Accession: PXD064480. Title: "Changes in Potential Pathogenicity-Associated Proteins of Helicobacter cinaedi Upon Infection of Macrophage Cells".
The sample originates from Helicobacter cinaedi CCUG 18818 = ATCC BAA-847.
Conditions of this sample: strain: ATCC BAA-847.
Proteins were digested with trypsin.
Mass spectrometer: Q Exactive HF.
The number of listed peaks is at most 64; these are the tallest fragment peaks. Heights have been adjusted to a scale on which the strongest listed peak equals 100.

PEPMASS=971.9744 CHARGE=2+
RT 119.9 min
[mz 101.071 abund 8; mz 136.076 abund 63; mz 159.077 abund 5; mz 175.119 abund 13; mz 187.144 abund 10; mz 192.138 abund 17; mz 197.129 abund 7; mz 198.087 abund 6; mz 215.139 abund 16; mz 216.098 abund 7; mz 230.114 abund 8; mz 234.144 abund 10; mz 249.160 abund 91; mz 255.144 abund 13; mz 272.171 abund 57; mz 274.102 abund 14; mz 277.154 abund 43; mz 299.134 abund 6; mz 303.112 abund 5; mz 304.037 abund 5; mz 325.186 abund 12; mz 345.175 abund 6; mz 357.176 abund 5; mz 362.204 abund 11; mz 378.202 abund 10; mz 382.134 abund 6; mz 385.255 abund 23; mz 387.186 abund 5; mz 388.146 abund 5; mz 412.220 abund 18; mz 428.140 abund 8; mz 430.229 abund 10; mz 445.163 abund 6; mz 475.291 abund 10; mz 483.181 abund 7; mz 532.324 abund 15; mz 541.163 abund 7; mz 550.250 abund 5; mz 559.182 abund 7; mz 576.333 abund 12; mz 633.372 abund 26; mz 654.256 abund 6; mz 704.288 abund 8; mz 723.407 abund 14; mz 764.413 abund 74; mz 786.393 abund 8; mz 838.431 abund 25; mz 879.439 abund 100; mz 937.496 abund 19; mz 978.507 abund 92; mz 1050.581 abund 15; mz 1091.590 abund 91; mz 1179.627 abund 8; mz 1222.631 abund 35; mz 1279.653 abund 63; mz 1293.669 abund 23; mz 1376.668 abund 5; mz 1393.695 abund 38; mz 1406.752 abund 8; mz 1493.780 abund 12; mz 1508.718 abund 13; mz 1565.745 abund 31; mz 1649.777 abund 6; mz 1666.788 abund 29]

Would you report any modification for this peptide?
None to report.

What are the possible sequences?
YLTGDNGMLVDMTFLPR
P(correct): 99%

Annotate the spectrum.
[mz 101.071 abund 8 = n/a; mz 136.076 abund 63 = immonium Y; mz 159.077 abund 5 = int. TG; mz 175.119 abund 13 = y1; mz 187.144 abund 10 = int. LT-CO; mz 192.138 abund 17 = n/a; mz 197.129 abund 7 = int. LT-H2O; mz 198.087 abund 6 = n/a; mz 215.139 abund 16 = int. LT; mz 216.098 abund 7 = n/a; mz 230.114 abund 8 = n/a; mz 234.144 abund 10 = n/a; mz 249.160 abund 91 = a2; mz 255.144 abund 13 = y2-NH3; mz 272.171 abund 57 = y2; mz 274.102 abund 14 = int. TGD; mz 277.154 abund 43 = b2; mz 299.134 abund 6 = n/a; mz 303.112 abund 5 = int. NGM; mz 304.037 abund 5 = n/a; mz 325.186 abund 12 = n/a; mz 345.175 abund 6 = n/a; mz 357.176 abund 5 = n/a; mz 362.204 abund 11 = n/a; mz 378.202 abund 10 = b3; mz 382.134 abund 6 = n/a; mz 385.255 abund 23 = y3; mz 387.186 abund 5 = int. LTGD; mz 388.146 abund 5 = int. TGDN; mz 412.220 abund 18 = n/a; mz 428.140 abund 8 = n/a; mz 430.229 abund 10 = n/a; mz 445.163 abund 6 = n/a; mz 475.291 abund 10 = n/a; mz 483.181 abund 7 = n/a; mz 532.324 abund 15 = y4; mz 541.163 abund 7 = n/a; mz 550.250 abund 5 = b5; mz 559.182 abund 7 = n/a; mz 576.333 abund 12 = n/a; mz 633.372 abund 26 = y5; mz 654.256 abund 6 = n/a; mz 704.288 abund 8 = b7-NH3; mz 723.407 abund 14 = n/a; mz 764.413 abund 74 = y6; mz 786.393 abund 8 = n/a; mz 838.431 abund 25 = n/a; mz 879.439 abund 100 = y7; mz 937.496 abund 19 = n/a; mz 978.507 abund 92 = y8; mz 1050.581 abund 15 = n/a; mz 1091.590 abund 91 = y9; mz 1179.627 abund 8 = n/a; mz 1222.631 abund 35 = y10; mz 1279.653 abund 63 = y11; mz 1293.669 abund 23 = n/a; mz 1376.668 abund 5 = y12-NH3; mz 1393.695 abund 38 = y12; mz 1406.752 abund 8 = n/a; mz 1493.780 abund 12 = n/a; mz 1508.718 abund 13 = y13; mz 1565.745 abund 31 = y14; mz 1649.777 abund 6 = y15-NH3; mz 1666.788 abund 29 = y15]

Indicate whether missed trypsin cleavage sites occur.
The peptide contains none.

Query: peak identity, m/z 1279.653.
At m/z 1279.653: y11, corresponding to the last 11 residues (GMLVDMTFLPR), charge 1+.